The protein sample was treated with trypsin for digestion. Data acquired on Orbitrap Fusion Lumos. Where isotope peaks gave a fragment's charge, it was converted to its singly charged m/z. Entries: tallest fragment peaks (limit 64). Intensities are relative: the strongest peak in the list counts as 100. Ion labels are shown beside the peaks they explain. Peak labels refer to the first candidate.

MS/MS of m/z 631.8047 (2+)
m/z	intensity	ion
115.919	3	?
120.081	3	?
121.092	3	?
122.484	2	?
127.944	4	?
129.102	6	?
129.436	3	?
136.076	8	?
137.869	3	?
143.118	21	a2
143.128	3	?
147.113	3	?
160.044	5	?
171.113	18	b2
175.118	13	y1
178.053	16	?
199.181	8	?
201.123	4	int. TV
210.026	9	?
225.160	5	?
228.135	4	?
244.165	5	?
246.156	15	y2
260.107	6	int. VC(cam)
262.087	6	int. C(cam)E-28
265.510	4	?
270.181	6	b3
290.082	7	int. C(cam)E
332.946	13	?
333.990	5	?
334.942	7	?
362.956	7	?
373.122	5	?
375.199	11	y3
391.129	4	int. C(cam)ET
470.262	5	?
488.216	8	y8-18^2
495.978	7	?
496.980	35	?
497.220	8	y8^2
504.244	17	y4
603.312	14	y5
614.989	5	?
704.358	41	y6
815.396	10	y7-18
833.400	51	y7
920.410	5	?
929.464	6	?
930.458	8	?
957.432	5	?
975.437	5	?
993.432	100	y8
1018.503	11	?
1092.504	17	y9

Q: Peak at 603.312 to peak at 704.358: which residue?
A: The residue mass of threonine (T) is 101.048, which matches the gap of 101.046.

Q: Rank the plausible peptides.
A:
1. GLVC(cam)ETVEEAR	99%

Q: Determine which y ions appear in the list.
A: y1, y2, y3, y4, y5, y6, y7, y8 and y9.

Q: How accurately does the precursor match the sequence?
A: With a calculated m/z of 631.8059, the error comes to -1.9 ppm.

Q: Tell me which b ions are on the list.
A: b2 and b3.

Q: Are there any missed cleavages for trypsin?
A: None.